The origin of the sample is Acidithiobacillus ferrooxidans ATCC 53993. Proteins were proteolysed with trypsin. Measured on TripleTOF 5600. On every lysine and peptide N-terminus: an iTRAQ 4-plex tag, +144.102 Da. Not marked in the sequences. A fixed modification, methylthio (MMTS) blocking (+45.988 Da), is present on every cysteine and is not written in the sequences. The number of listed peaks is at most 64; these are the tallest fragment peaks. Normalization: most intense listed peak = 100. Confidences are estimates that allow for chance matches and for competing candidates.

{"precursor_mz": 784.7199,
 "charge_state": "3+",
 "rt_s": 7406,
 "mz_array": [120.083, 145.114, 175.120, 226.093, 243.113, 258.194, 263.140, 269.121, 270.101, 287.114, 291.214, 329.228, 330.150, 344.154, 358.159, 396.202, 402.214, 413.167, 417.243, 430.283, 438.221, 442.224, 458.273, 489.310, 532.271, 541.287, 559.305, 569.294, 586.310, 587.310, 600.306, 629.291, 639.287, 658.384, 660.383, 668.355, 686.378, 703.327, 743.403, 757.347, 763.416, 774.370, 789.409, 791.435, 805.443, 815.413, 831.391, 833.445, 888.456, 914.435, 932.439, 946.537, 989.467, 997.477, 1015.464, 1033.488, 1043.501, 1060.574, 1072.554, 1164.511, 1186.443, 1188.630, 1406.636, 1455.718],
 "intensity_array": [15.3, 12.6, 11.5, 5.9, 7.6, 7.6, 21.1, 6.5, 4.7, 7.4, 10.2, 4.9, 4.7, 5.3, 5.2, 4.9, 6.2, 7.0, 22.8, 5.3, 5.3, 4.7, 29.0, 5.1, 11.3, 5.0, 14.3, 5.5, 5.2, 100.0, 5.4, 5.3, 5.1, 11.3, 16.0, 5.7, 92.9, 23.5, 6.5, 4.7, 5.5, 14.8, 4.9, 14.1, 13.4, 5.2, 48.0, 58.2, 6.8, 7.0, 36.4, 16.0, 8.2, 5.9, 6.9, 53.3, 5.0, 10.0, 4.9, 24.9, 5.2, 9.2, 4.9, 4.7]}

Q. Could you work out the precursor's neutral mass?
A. From (m/z − 1.00728) × 3 we get 2351.138 Da.

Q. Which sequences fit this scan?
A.
  IAEEVFLNQMTTGAGNDIER - 0.99

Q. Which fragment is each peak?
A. 175.120 y1, 417.243 y3, 532.271 y4, 703.327 y6, 774.370 y7, 831.391 y8, 932.439 y9, 1033.488 y10, 1164.511 y11, 1406.636 y13, 258.194 b1, 329.228 b2, 458.273 b3, 587.310 b4, 686.378 b5, 833.445 b6, 946.537 b7, 1060.574 b8, 1188.630 b9, 629.291 y5-NH3, 757.347 y7-NH3, 914.435 y9-H2O, 1015.464 y10-H2O, 569.294 b4-H2O, 430.283 a3, 658.384 a5, 358.159 internal EEV, 120.083 imm F